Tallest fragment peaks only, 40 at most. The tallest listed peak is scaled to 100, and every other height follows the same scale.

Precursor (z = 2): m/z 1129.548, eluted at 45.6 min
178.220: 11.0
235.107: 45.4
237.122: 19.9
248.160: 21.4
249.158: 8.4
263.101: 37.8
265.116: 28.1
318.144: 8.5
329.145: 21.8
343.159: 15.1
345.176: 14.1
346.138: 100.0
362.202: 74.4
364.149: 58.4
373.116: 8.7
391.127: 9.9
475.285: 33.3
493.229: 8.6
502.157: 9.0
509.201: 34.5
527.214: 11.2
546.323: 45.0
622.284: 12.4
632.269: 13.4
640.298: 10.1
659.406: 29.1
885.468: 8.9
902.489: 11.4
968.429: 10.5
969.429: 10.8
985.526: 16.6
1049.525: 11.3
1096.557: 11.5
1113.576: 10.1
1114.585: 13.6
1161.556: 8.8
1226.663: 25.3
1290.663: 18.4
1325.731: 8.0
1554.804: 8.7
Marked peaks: 248.160 [y2+]; 362.202 [y3+]; 475.285 [y4+]; 546.323 [y5+]; 659.406 [y6+]; 902.489 [y8+]; 1049.525 [y9+]; 1290.663 [y11+]; 263.101 [b2+]; 364.149 [b3+]; 527.214 [b4+]; 640.298 [b5+]; 968.429 [b8+]; 345.176 [y3-NH3+]; 885.468 [y8-NH3+]; 985.526 [y9-CH4SO+]; 1226.663 [y11-CH4SO+]; 1325.731 [y12-CH4SO+]; 1554.804 [y14-CH4SO+]; 346.138 [b3-H2O+]; 509.201 [b4-H2O+]; 622.284 [b5-H2O+]; 235.107 [a2+]; 237.122 [int TY-CO]; 265.116 [int TY]; 329.145 [int DNV]; 343.159 [int IDN]; 373.116 [int M[Oxidation]NE-H2O]; 391.127 [int M[Oxidation]NE]; 493.229 [int TYID]; 969.429 [b8+ iso1]
Match: DFTYIDNVIQM[Oxidation]NELAINTK
Confidence: high
Formula: C99H156N24O34S
Protein's organism: Flavobacterium johnsoniae

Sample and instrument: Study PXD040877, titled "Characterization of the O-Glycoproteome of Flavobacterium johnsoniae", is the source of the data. Organism: Flavobacterium johnsoniae UW101. Sample conditions: strain: UW101; material: soluble fraction; extract: SDS-PAGE gel bands, trypsin digest. Proteolysis: trypsin. Tandem mass spectra were obtained on Orbitrap Fusion Lumos.